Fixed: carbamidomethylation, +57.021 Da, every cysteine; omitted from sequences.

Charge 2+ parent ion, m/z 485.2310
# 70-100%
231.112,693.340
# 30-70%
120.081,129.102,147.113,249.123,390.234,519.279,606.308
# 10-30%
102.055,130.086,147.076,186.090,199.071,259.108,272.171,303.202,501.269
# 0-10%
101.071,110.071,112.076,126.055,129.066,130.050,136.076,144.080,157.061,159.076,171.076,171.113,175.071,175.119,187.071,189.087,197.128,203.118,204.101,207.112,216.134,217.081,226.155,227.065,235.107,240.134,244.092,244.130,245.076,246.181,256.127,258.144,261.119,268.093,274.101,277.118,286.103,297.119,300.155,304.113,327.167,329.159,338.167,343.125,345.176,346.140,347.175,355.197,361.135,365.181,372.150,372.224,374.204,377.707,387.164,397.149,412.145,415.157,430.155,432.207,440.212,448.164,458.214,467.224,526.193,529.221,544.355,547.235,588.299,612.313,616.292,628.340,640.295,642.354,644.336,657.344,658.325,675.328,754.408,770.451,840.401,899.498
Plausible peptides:
- EFSSESGVK (almost certain, 99%)
Modified residues: none
Bonds covered: 8 of 8
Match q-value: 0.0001
Protein match: Zinc finger protein 512B (ZNF512B, Q96KM6)
Position in protein: 792-800
Precursor neutral mass: 968.447 Da
What each peak is: a1 (102.055), imm F (120.081), y1-H2O (129.102), y1-NH3 (130.086), internal SS-CO (147.076), y1 (147.113), internal SS-H2O (157.061), internal SS (175.071), internal SE-CO (189.087), internal SE-H2O (199.071), internal FS-CO (207.112), internal SE (217.081), internal FS (235.107), internal SGV (244.130), y2 (246.181), a2 (249.123), b2-H2O (259.108), internal ESG (274.101), b2 (277.118), internal SSE-H2O (286.103), y3 (303.202), internal SSE (304.113), y7-H2O^2 (338.167), b3-H2O (346.140), y7^2 (347.175), internal SESG (361.135), y4-H2O (372.224), y4 (390.234), y5-H2O (501.269), y5 (519.279), y6-H2O (588.299), y6 (606.308), y7-H2O (675.328), y7 (693.340), y8 (840.401)

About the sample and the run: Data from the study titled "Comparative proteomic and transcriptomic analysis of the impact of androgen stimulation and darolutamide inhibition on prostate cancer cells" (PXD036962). Sample source (organism): Homo sapiens. Conditions of this sample: strain: VCaP; material: prostate cancer cell line. Proteolytic enzyme: trypsin. Data were collected with HCD fragmentation on Q Exactive Plus.